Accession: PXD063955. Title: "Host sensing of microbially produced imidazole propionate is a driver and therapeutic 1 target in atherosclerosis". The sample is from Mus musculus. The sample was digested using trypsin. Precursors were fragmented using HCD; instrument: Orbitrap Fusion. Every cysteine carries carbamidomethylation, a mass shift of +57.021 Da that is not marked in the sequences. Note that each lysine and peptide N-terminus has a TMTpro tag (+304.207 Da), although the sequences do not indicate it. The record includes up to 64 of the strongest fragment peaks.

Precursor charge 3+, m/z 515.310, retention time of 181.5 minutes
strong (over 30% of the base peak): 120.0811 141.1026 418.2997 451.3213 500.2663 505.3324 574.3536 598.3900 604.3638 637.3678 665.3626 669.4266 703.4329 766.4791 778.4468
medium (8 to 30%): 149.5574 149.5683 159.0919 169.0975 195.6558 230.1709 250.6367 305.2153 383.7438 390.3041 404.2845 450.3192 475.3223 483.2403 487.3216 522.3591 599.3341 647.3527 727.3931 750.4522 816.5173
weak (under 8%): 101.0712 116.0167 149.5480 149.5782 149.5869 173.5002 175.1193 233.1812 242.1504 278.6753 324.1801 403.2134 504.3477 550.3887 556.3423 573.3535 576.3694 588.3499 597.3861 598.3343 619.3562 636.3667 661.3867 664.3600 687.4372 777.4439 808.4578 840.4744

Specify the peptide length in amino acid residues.
It has 8 residues.

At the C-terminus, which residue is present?
Lysine, written K.

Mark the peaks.
451.3213,y1
598.3900,y2
669.4266,y3
766.4791,y4
383.7438,y4++
418.2997,b1
505.3324,b2
665.3626,b3
778.4468,b4
487.3216,b2-H2O
647.3527,b3-H2O
390.3041,a1
637.3678,a3
750.4522,a4
141.1026,internal PA-CO
169.0975,internal PA
120.0811,imm(F)
305.2153,whole tag

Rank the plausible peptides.
#1 LSCLPAFK | 99%